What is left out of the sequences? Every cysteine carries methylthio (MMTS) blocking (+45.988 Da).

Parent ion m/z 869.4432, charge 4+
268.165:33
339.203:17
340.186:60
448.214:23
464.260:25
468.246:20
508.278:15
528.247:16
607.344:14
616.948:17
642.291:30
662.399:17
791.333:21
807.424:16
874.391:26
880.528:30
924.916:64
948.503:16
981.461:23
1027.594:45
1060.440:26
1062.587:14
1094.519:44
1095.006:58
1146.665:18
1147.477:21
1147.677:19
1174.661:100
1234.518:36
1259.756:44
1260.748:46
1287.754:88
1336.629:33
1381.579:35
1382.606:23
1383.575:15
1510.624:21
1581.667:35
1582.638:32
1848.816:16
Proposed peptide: LLATIRPDFFIPELPAVAEFSSGETMGHSADR [0.90]
PTMs: none; Chemical formula: C156H240N40O48S; Error: +4.2 ppm; Cleavages seen: 15 of 31; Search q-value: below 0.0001; Source protein: acetyl-CoA C-acyltransferase (LOC103511957, A0A1S3D5P3); Location: 193-224; Organism: Diaphorina citri; Residues the ladder does not order: L1-D8, P12-E13, P15-V17, G23-E24, T25-M26, G27-H28, S29-R32
Matched peaks: 448.21 -> y4, 642.29 -> y6, 874.39 -> y8, 1060.44 -> y10, 1147.48 -> y11, 1234.52 -> y12, 1381.58 -> y13, 1510.62 -> y14, 1581.67 -> y15, 791.33 -> y15++, 1848.82 -> y18, 924.92 -> y18++, 616.95 -> y18+++, 981.46 -> y19++, 1094.52 -> y21++, 880.53 -> b8, 1027.59 -> b9, 1174.66 -> b10, 1287.75 -> b11, 1146.67 -> a10, 1259.76 -> a11, 268.17 -> internal PAV, 339.20 -> internal PAVA, 340.19 -> internal IPE, 468.25 -> internal PAVAE, 508.28 -> internal PELPA, 607.34 -> internal PELPAV, 1147.68 -> a10 M+1

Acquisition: Biological source: Diaphorina citri. Whole psyllids cryoground, TCA/acetone precipitation, urea/TEAB resuspension, DTT reduction, MMTS alkylation, trypsin digestion, MCX SPE cleanup; LC-MS/MS on a Q Exactive. Protein digestion was performed with trypsin. Measurements were performed with Q Exactive as the instrument.